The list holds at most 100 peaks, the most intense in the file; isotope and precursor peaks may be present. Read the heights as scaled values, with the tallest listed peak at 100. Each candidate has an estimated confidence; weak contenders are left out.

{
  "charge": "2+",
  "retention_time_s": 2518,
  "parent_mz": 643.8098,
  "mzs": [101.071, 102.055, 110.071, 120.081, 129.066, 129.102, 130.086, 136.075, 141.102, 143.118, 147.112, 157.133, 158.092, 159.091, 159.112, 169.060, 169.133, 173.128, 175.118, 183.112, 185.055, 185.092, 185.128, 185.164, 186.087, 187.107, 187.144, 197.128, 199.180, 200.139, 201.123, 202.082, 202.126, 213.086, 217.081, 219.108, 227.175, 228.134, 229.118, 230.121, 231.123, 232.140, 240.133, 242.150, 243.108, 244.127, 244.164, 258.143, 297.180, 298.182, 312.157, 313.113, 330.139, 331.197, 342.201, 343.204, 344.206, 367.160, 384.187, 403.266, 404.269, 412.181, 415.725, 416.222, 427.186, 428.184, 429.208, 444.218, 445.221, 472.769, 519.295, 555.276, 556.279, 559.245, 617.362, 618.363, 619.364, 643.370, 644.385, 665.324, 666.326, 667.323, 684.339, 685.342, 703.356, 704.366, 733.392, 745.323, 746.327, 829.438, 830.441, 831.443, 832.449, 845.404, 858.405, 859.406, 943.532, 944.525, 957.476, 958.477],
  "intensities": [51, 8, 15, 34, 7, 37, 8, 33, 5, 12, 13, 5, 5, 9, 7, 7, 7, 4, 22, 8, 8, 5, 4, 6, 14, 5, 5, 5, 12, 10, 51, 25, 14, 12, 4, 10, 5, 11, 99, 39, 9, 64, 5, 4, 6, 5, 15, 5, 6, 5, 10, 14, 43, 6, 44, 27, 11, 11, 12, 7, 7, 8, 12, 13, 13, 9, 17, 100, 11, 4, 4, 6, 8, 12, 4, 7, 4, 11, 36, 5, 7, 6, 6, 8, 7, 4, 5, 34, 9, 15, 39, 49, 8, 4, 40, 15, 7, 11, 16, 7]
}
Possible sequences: {"SNQVIWDPDGR": 0.99}
Formula: C55H83N17O19 | Monoisotopic mass: 1285.6051 Da | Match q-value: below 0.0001 | From protein: Translation initiation factor beta propellor-like domain-containing protein (PTTT1_LOCUS53454, A0A8J9X8R0) | Residues whose order the peaks leave open: S1-N2, P8-D9
Marked peaks: y1 (175.118), y2 (232.140), y4 (444.218), y5 (559.245), y6 (745.323), y7 (858.405), y8 (957.476), b2 (202.082), b3 (330.139), b4 (429.208), y1-NH3 (158.092), b2-NH3 (185.055), b3-NH3 (313.113), b4-NH3 (412.181), immonium Q (101.071), immonium W (159.091), y4 isotope (445.221), y6 isotope (746.327), y7 isotope (859.406), y8 isotope (958.477)

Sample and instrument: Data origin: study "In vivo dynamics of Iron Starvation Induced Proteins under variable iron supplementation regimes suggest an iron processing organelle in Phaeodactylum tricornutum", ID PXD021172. Species of origin: Phaeodactylum tricornutum. Experimental condition: material: cells. Enzymatic digestion was performed using trypsin. Recorded on Q Exactive Plus.